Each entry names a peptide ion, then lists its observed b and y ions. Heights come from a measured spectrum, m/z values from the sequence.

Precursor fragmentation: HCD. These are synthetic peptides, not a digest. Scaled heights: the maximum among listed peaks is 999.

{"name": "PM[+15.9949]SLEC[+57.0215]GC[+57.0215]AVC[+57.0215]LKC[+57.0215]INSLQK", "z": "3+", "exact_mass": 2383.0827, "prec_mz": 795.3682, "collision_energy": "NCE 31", "mzs": [147.113, 245.095, 275.171, 332.127, 388.255, 445.212, 475.287, 495.774, 574.254, 589.330, 632.331, 681.865, 717.384, 734.285, 825.910, 862.445, 905.925, 951.337, 970.446, 990.540, 1022.374, 1026.989, 1070.505, 1103.624, 1121.442, 1263.655], "intensities": [259, 695, 236, 223, 90, 139, 87, 136, 228, 161, 164, 155, 59, 71, 233, 417, 481, 102, 560, 331, 192, 176, 999, 138, 206, 353], "assignment": ["y1", "b2", "y2", "b3", "y3", "b4", "y4", "y8 2+", "b5", "y5", "y10 2+", "y11 2+", "y12 2+", "b6", "y14 2+", "y7", "y15 2+", "b8", "y16 2+", "y8", "b9", "y17 2+", "y18 2+", "y9", "b10", "y10"]}

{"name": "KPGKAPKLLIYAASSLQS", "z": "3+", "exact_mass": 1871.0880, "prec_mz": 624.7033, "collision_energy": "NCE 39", "mzs": [106.050, 226.155, 234.108, 283.176, 410.774, 411.271, 467.316, 482.309, 523.858, 605.390, 640.908, 676.427, 707.456, 719.943, 763.459, 820.540, 933.624, 1046.708, 1280.809], "intensities": [666, 567, 577, 288, 215, 275, 482, 285, 502, 586, 999, 537, 123, 176, 141, 152, 250, 289, 43], "assignment": ["y1", "b2", "y2", "b3", "b8 2+", "b4", "b9 2+", "b5", "b10 2+", "b11 2+", "b12 2+", "b13 2+", "b7", "b14 2+", "b15 2+", "b8", "b9", "b10", "b12"]}

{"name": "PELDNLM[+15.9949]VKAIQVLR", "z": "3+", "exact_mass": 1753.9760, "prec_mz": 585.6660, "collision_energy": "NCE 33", "mzs": [175.119, 227.103, 288.203, 340.187, 387.271, 414.277, 455.214, 463.811, 515.330, 537.329, 569.257, 593.871, 620.834, 628.414, 650.892, 682.341, 684.863, 699.451, 708.406, 764.948, 827.546, 829.469, 926.615, 928.444, 1073.650], "intensities": [247, 805, 102, 104, 90, 107, 113, 44, 252, 135, 116, 154, 23, 326, 289, 127, 25, 735, 419, 999, 393, 560, 233, 47, 77], "assignment": ["y1", "b2", "y2", "b3", "y3", "y7 2+", "b4", "y8 2+", "y4", "y9 2+", "b5", "y10 2+", "b11 2+", "y5", "y11 2+", "b6", "b12 2+", "y6", "y12 2+", "y13 2+", "y7", "y14 2+", "y8", "b8", "y9"]}

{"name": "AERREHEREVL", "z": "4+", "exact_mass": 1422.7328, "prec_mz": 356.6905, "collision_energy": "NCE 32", "mzs": [132.102, 201.087, 257.148, 260.468, 321.670, 355.516, 357.188, 390.199, 398.531, 431.553, 454.720, 532.771, 597.292], "intensities": [195, 17, 52, 29, 93, 682, 96, 146, 999, 72, 62, 39, 53], "assignment": ["y1", "b2", "b4 2+", "b6 3+", "b5 2+", "b8 3+", "b3", "b6 2+", "b9 3+", "b10 3+", "b7 2+", "b8 2+", "b9 2+"]}

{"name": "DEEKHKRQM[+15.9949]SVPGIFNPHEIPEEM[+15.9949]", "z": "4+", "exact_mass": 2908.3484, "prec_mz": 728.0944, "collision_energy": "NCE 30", "mzs": [166.053, 245.077, 295.096, 521.191, 638.316, 692.836, 716.353, 759.367, 769.873, 797.062, 826.415, 829.413, 872.427, 899.949, 915.441, 956.970, 1138.547, 1195.089], "intensities": [880, 32, 93, 252, 33, 329, 156, 999, 62, 512, 95, 29, 263, 55, 207, 233, 63, 99], "assignment": ["y1", "b2", "y2", "y4", "b16 3+", "b11 2+", "b18 3+", "b19 3+", "b13 2+", "b20 3+", "b14 2+", "b21 3+", "b22 3+", "b15 2+", "b23 3+", "b16 2+", "b19 2+", "b20 2+"]}

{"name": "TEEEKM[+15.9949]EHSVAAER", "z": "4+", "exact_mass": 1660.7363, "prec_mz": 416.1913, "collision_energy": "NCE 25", "mzs": [175.119, 188.103, 223.622, 231.098, 273.156, 304.162, 309.142, 316.672, 344.143, 360.140, 373.154, 375.199, 385.201, 391.861, 406.177, 429.856, 434.875, 446.236, 449.723, 477.889, 489.183, 515.711, 520.903, 523.240, 545.304, 559.227, 587.288, 608.761, 617.278, 632.336, 644.280, 651.809, 769.395, 893.356], "intensities": [125, 26, 53, 323, 26, 128, 6, 15, 25, 28, 56, 411, 46, 24, 15, 16, 92, 999, 19, 409, 7, 121, 858, 113, 191, 166, 58, 39, 7, 209, 32, 94, 12, 16], "assignment": ["y1", "y3 2+", "y4 2+", "b2", "y5 2+", "y2", "b5 2+", "y6 2+", "b8 3+", "b3", "b9 3+", "y3", "y7 2+", "y10 3+", "b10 3+", "b11 3+", "y11 3+", "y4", "y8 2+", "y12 3+", "b4", "b8 2+", "y13 3+", "y9 2+", "y5", "b9 2+", "y10 2+", "b10 2+", "b5", "y6", "b11 2+", "y11 2+", "y7", "b7"]}

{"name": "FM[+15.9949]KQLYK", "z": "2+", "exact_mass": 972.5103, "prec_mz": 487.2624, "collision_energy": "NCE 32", "mzs": [147.113, 276.136, 295.111, 310.176, 340.211, 413.728, 423.206, 423.260, 664.349, 679.414, 826.449, 827.412], "intensities": [581, 55, 192, 376, 61, 422, 44, 170, 116, 999, 197, 108], "assignment": ["y1", "b4 2+", "b2", "y2", "y5 2+", "y6 2+", "b3", "y3", "b5", "y5", "y6", "b6"]}

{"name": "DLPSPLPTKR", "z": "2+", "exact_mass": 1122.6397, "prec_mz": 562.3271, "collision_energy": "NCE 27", "mzs": [175.119, 229.118, 303.214, 326.171, 356.229, 399.745, 404.262, 413.203, 448.272, 501.314, 504.814, 510.256, 614.398, 623.340, 711.451, 798.483, 895.536, 949.535], "intensities": [12, 48, 1, 17, 152, 36, 1, 13, 999, 56, 78, 1, 7, 2, 155, 47, 122, 1], "assignment": ["y1", "b2", "y2", "b3", "y6 2+", "y7 2+", "y3", "b4", "y8 2+", "y4", "y9 2+", "b5", "y5", "b6", "y6", "y7", "y8", "b9"]}

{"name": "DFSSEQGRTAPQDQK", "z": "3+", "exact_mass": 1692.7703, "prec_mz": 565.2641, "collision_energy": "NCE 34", "mzs": [147.113, 263.103, 275.171, 308.158, 350.135, 390.198, 454.199, 500.762, 504.723, 518.257, 564.791, 615.310, 629.313, 672.829, 686.347, 716.345, 1000.517], "intensities": [44, 177, 144, 17, 29, 25, 8, 38, 10, 7, 81, 140, 77, 245, 11, 999, 9], "assignment": ["y1", "b2", "y2", "y5 2+", "b3", "y3", "b8 2+", "y9 2+", "b9 2+", "y4", "y10 2+", "y5", "y11 2+", "y12 2+", "y6", "y13 2+", "y9"]}

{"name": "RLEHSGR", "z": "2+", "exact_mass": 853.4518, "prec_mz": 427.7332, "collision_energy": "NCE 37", "mzs": [175.119, 228.619, 232.140, 268.651, 270.192, 312.167, 319.172, 340.677, 349.683, 399.235, 456.231, 536.294, 585.274, 623.326, 680.347, 698.358], "intensities": [999, 58, 210, 284, 63, 159, 311, 67, 56, 524, 670, 204, 466, 63, 316, 714], "assignment": ["y1", "y4 2+", "y2", "b4 2+", "b2", "b5 2+", "y3", "b6 2+", "y6 2+", "b3", "y4", "b4", "y5", "b5", "b6", "y6"]}

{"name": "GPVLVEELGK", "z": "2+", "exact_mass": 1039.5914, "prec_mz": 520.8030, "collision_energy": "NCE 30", "mzs": [147.113, 155.081, 204.134, 254.150, 317.218, 367.234, 394.232, 443.766, 446.261, 466.302, 492.292, 575.304, 595.345, 674.372, 724.388, 787.456, 837.472, 886.524], "intensities": [56, 923, 153, 813, 126, 252, 11, 10, 113, 95, 172, 416, 22, 909, 24, 999, 22, 326], "assignment": ["y1", "b2", "y2", "b3", "y3", "b4", "y7 2+", "y8 2+", "y4", "b5", "y9 2+", "y5", "b6", "y6", "b7", "y7", "b8", "y8"]}

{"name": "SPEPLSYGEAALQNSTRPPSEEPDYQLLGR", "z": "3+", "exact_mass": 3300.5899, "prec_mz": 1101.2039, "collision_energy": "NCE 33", "mzs": [175.119, 185.092, 232.140, 314.135, 345.224, 411.187, 458.309, 524.271, 586.367, 611.304, 749.430, 750.870, 774.367, 828.921, 879.444, 922.961, 960.431, 961.510, 979.982, 1044.011, 1090.553, 1100.553, 1136.072, 1171.590, 1219.577, 1219.595, 1236.112, 1264.622, 1346.154, 1389.670, 1403.680, 1446.212, 1494.739, 1500.733, 1559.260], "intensities": [180, 860, 80, 733, 51, 139, 65, 219, 35, 146, 999, 131, 51, 82, 81, 132, 33, 342, 191, 237, 130, 283, 262, 330, 34, 34, 138, 626, 388, 500, 39, 76, 289, 229, 38], "assignment": ["y1", "b2", "y2", "b3", "y3", "b4", "y4", "b5", "y5", "b6", "y6", "y13 2+", "b7", "y14 2+", "y15 2+", "y16 2+", "b9", "y8", "y17 2+", "y18 2+", "y9", "y19 2+", "y20 2+", "y21 2+", "b23 2+", "y10", "y22 2+", "y23 2+", "y24 2+", "y25 2+", "y12", "y26 2+", "y27 2+", "y13", "y28 2+"]}

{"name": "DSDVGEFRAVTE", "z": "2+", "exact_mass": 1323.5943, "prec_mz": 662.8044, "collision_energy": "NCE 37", "mzs": [148.060, 203.066, 249.108, 318.093, 348.177, 417.162, 419.214, 474.183, 504.261, 575.315, 603.226, 722.383, 750.294, 851.426, 906.395, 908.447, 977.432, 1007.516, 1076.501, 1122.543, 1177.548], "intensities": [387, 350, 572, 944, 5, 32, 8, 20, 8, 125, 15, 433, 4, 116, 87, 999, 83, 161, 41, 72, 4], "assignment": ["y1", "b2", "y2", "b3", "y3", "b4", "y4", "b5", "y9 2+", "y5", "b6", "y6", "b7", "y7", "b8", "y8", "b9", "y9", "b10", "y10", "b11"]}

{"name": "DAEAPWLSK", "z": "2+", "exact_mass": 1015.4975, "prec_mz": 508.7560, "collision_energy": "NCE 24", "mzs": [147.113, 187.071, 234.145, 315.684, 316.114, 347.229, 351.203, 387.151, 415.724, 451.243, 484.204, 533.308, 630.361, 670.283, 701.398, 783.367, 830.441, 870.399, 901.478], "intensities": [30, 654, 142, 171, 521, 89, 14, 201, 36, 26, 6, 48, 999, 11, 747, 26, 736, 10, 6], "assignment": ["y1", "b2", "y2", "y5 2+", "b3", "y3", "y6 2+", "b4", "y7 2+", "y8 2+", "b5", "y4", "y5", "b6", "y6", "b7", "y7", "b8", "y8"]}